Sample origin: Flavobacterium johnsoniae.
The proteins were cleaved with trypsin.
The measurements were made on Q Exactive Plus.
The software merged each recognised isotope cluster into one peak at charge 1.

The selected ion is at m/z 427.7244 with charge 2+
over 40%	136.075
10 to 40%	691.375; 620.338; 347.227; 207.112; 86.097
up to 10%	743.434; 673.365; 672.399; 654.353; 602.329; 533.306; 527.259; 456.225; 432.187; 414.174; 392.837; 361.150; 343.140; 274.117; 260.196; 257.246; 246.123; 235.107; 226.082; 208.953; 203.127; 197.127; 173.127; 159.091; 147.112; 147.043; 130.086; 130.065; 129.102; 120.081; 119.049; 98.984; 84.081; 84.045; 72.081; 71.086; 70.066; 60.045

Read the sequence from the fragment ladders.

The precursor m/z of 427.7244 at charge 2+ translates to a neutral mass of 853.434 Da.

Stepping through the y ions from the C-terminus, beginning from water plus a proton (19.018):
y1 147.112: +128.094 = K
y2 260.196: +113.084 = L/I
y3 347.227: +87.031 = S
y4 533.306: +186.079 = W
y5 620.338: +87.032 = S
y6 691.375: +71.037 = A
Delta mass, final y ion to intact peptide (MH+): 163.07 = Y

Peptide matched to the spectrum: YASWSIK, computed mass 853.433 Da. Telling L from I takes more than these masses.

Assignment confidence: 0.99
Peaks accounted for: 147.112 [y1] | 260.196 [y2] | 347.227 [y3] | 533.306 [y4] | 620.338 [y5] | 691.375 [y6] | 235.107 [b2] | 129.102 [y1-H2O] | 130.086 [y1-NH3] | 602.329 [y5-H2O] | 673.365 [y6-H2O] | 207.112 [a2] | 246.123 [int. SW-CO] | 274.117 [int. SW] | 343.140 [int. SWS-H2O] | 361.150 [int. SWS] | 432.187 [int. ASWS] | 60.045 [Imm-S] | 84.081 [Imm-K-NH3] | 86.097 [Imm-L/I] | 136.075 [Imm-Y] | 159.091 [Imm-W]